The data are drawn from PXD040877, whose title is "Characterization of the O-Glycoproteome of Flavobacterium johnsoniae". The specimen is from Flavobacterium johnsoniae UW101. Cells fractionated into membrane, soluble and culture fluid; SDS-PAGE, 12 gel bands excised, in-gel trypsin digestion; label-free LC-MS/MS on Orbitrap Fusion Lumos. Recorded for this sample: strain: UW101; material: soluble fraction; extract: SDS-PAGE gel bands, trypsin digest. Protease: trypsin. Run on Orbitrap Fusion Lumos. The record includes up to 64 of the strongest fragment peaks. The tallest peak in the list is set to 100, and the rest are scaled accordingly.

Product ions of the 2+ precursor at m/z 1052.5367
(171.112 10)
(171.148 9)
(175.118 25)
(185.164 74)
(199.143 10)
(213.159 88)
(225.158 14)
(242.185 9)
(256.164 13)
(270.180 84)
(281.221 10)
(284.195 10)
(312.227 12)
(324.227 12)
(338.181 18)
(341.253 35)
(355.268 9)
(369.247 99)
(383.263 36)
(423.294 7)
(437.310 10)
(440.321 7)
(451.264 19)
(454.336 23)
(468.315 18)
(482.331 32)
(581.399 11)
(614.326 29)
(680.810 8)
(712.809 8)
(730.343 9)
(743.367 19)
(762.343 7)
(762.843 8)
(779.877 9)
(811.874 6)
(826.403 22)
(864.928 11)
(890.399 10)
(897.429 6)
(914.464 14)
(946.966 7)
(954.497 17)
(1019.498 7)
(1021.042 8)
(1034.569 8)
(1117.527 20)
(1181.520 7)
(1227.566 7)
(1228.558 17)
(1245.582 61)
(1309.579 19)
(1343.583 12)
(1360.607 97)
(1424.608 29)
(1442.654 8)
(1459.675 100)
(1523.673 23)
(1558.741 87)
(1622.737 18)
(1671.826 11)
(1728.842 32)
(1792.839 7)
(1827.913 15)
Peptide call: LVVGIVVDQM[Dioxidation]KM[Oxidation]EYLYR
P(correct): 0.90
Alternative assignments: nothing close
Modifications: dioxidation on M10 and oxidation on M12; Calculated monoisotopic mass: 2103.0744 Da; Mass error: -7.4 ppm; Backbone bonds with an ion: 14 of 16; From protein: Type I phosphodiesterase/nucleotide pyrophosphatase (Fjoh_0023, A5FP14)
Assignments:
(171.112 10) (unknown)
(171.148 9) (unknown)
(175.118 25) (y1)
(185.164 74) (a2)
(199.143 10) (unknown)
(213.159 88) (b2)
(225.158 14) (unknown)
(242.185 9) (unknown)
(256.164 13) (int(VVG))
(270.180 84) (int(VGI))
(281.221 10) (unknown)
(284.195 10) (unknown)
(312.227 12) (b3)
(324.227 12) (unknown)
(338.181 18) (y2)
(341.253 35) (a4)
(355.268 9) (unknown)
(369.247 99) (b4)
(383.263 36) (unknown)
(423.294 7) (unknown)
(437.310 10) (unknown)
(440.321 7) (unknown)
(451.264 19) (y3)
(454.336 23) (a5)
(468.315 18) (unknown)
(482.331 32) (b5)
(581.399 11) (b6)
(614.326 29) (y4)
(680.810 8) (y10-CH4SO^2+)
(712.809 8) (y10^2+)
(730.343 9) (y11-CH4SO^2+)
(743.367 19) (y5)
(762.343 7) (y11^2+)
(762.843 8) (y11^2+ M+1)
(779.877 9) (y12-CH4SO^2+)
(811.874 6) (y12^2+)
(826.403 22) (y6-CH4SO)
(864.928 11) (unknown)
(890.399 10) (y6)
(897.429 6) (unknown)
(914.464 14) (unknown)
(946.966 7) (unknown)
(954.497 17) (y7-CH4SO)
(1019.498 7) (unknown)
(1021.042 8) (unknown)
(1034.569 8) (unknown)
(1117.527 20) (y8-CH4SO)
(1181.520 7) (y8)
(1227.566 7) (unknown)
(1228.558 17) (unknown)
(1245.582 61) (y9-CH4SO)
(1309.579 19) (y9)
(1343.583 12) (unknown)
(1360.607 97) (y10-CH4SO)
(1424.608 29) (y10)
(1442.654 8) (unknown)
(1459.675 100) (y11-CH4SO)
(1523.673 23) (y11)
(1558.741 87) (y12-CH4SO)
(1622.737 18) (y12)
(1671.826 11) (y13-CH4SO)
(1728.842 32) (y14-CH4SO)
(1792.839 7) (y14)
(1827.913 15) (y15-CH4SO)